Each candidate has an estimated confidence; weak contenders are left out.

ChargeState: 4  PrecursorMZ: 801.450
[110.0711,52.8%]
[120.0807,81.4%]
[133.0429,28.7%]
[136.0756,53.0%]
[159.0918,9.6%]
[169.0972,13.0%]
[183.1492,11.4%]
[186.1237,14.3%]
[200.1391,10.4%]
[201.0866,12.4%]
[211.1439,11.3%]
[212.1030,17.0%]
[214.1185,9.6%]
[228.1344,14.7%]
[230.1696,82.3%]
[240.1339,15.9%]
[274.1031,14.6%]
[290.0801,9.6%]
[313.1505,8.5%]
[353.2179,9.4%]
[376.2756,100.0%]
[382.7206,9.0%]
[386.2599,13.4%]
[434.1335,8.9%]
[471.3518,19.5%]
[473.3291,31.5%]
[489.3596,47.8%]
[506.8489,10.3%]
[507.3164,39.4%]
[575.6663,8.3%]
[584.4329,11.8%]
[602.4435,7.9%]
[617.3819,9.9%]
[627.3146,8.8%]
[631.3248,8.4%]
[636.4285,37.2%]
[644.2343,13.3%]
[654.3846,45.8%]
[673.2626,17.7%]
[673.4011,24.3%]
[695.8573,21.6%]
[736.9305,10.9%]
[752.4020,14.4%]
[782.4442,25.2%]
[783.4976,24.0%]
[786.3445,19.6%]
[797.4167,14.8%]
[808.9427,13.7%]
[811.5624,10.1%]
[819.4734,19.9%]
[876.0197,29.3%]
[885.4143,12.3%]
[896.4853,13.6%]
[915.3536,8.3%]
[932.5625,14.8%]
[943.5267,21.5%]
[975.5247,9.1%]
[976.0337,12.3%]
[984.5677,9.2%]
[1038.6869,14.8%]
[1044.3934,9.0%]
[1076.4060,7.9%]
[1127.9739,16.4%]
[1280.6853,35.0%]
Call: SGEC(+57.02)PAALVGGINLLLK(+229.16)PNTSVQFMK(+229.16) [firm]
Modified residues: carbamidomethylation on C4, a TMT 6/10/11-plex tag on K17 and a TMT 6/10/11-plex tag on K26 | Elemental formula: C137[13C]8H242N34[15N]2O40S2 | Intensity explained: 48% | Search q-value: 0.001 | From protein: Fatty acid synthase (Fasn, P19096) | Protein's organism: Mus musculus | Observed mass: 3201.771 Da | Residues whose order the peaks leave open: S1-E3, P5-A7, G10-L14, P18-V22
Peak annotations: {"376.2756": "y1", "507.3164": "y2", "654.3846": "y3", "782.4442": "y4", "1280.6853": "y9", "819.4734": "y10^2", "876.0197": "y11^2", "932.5625": "y12^2", "274.1031": "b3", "434.1335": "b4", "673.2626": "b7", "786.3445": "b8", "885.4143": "b9", "214.1185": "internal VGG", "228.1344": "internal GGI", "240.1339": "internal PAA", "313.1505": "internal PNT", "353.2179": "internal PAAL", "584.4329": "internal LLK(+229.16)", "120.0807": "immonium F", "133.0429": "immonium C(cam)", "230.1696": "tag ion"}

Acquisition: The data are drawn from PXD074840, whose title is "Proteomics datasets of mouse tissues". Organism: Mus musculus. Recorded for this sample: strain: C57BL/6N; sex: male and female mixed in TMT set. Proteins were cut into peptides with trypsin. The mass spectrometer used was Orbitrap Exploris 240, with HCD as the fragmentation method.